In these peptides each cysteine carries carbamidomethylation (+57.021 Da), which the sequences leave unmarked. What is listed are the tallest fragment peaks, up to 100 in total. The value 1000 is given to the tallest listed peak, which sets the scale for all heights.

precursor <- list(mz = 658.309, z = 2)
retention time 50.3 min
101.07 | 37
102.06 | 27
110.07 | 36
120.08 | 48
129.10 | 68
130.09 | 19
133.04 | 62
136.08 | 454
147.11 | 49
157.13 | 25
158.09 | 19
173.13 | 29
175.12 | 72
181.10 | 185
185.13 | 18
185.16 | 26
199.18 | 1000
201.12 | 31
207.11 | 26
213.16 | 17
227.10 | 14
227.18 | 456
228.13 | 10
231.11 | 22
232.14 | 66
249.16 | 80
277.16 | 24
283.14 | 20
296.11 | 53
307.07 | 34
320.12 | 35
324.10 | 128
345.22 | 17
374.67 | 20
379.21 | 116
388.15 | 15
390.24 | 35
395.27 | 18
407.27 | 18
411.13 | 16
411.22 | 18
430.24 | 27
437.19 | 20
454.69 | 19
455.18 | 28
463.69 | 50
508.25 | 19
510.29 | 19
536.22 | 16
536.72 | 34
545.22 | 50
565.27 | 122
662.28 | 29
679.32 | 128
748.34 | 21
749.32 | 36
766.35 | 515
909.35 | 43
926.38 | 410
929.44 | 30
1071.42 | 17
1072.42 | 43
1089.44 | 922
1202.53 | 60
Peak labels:
175.12 → y1
232.14 → y2
379.21 → y3
508.25 → y4
565.27 → y5
283.14 → y5++
679.32 → y6
766.35 → y7
926.38 → y8
463.69 → y8++
1089.44 → y9
545.22 → y9++
1202.53 → y10
227.18 → b2
390.24 → b3
158.09 → y1-NH3
662.28 → y6-NH3
748.34 → y7-H2O
749.32 → y7-NH3
374.67 → y7-H2O++
909.35 → y8-NH3
454.69 → y8-H2O++
455.18 → y8-NH3++
1072.42 → y9-NH3
536.22 → y9-H2O++
536.72 → y9-NH3++
199.18 → a2
249.16 → internal-IY-CO
277.16 → internal-IY
296.11 → internal-YC-CO
324.10 → internal-YC
411.13 → internal-YCS
437.19 → internal-IYC
102.06 → imm. E
120.08 → imm. F
133.04 → imm. C(cam)
136.08 → imm. Y
Peptide: IIYCSNGEFGR
Probability: 99%
Molecular formula: C57H86N16O18S | Calculated mass: 1314.6027 Da | Matched intensity: 86% | Backbone bonds with an ion: 10 of 10 | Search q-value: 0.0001 | Protein: Leucine-rich repeat protein 1 virus receptor protein (GL50803_005795, A8BGG4)

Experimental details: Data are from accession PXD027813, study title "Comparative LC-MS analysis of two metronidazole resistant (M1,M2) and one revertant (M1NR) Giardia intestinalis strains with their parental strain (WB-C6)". The analysed material came from Giardia lamblia ATCC 50803. Proteomic comparison of two UV-mutagenesis-derived, in vitro selected metronidazole-resistant Giardia intestinalis lines (M1, M2) and a spontaneous sensitive revertant (M1NR) with their parental line WB-C6, to find changes underlying metronidazole resistance. Four replicates per line were grown without metronidazole; M1 was also grown with 20 µM metronidazole. Recorded for this sample: material: trophozoite cells; medium: TYI-S-33; strain: WB-C6; genotype: parental, metronidazole sensitive. The digestion used trypsin. The mass spectrometer used was Q Exactive Plus, with HCD as the fragmentation method.